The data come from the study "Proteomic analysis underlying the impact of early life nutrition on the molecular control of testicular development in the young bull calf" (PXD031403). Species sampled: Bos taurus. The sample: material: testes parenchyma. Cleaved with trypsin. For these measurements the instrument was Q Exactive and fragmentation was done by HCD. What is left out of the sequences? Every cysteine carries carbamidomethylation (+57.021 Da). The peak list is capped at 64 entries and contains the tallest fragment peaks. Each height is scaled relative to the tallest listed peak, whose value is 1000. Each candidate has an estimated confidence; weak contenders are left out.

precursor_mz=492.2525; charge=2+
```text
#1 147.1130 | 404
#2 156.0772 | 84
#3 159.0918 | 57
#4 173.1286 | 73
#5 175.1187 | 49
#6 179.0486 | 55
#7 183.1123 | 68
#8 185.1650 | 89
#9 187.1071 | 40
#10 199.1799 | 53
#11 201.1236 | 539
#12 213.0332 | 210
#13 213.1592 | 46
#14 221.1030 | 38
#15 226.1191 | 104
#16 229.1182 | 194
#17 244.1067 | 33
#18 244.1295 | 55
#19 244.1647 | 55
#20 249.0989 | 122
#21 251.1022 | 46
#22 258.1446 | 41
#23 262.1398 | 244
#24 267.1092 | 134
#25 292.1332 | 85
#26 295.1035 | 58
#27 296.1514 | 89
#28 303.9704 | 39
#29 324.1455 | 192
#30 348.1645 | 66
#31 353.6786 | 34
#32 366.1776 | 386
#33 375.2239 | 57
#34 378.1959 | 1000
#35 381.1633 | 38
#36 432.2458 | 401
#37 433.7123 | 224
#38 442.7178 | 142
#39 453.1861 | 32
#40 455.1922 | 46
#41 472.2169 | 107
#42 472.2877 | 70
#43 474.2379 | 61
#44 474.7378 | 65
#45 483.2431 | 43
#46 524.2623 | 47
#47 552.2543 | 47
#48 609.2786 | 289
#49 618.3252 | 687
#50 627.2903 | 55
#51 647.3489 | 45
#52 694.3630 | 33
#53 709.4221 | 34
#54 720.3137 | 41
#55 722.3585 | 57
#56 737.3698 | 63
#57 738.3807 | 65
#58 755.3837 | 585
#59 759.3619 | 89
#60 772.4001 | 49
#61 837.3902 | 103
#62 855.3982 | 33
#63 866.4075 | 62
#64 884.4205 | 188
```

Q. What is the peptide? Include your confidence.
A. VEHWGLDK
Confidence: 99%
Other candidates: nothing close

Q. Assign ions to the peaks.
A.
* 378.1959 = y6(2+)
* 618.3252 = y5
* 755.3837 = y6
* 201.1236 = a2
* 147.1130 = y1
* 432.2458 = y4
* 366.1776 = b3
* 609.2786 = b5
* 262.1398 = y2
* 433.7123 = y7-H2O(2+)
* 229.1182 = b2
* 324.1455 = int(HW)
* 884.4205 = y7
* 442.7178 = y7(2+)
* 267.1092 = int(EH)
* 249.0989 = int(EH-H2O)
* 472.2169 = int(WGLD)
* 837.3902 = b7
* 296.1514 = int(HW-CO)
* 348.1645 = b3-H2O
* 737.3698 = y6-H2O
* 375.2239 = y3
* 722.3585 = b6
* 159.0918 = W immonium
* 244.1295 = y2-H2O
* 524.2623 = a4
* 552.2543 = b4
* 483.2431 = prec-H2O(2+)
* 694.3630 = a6
* 244.1067 = int(WG)
* 453.1861 = int(EHW)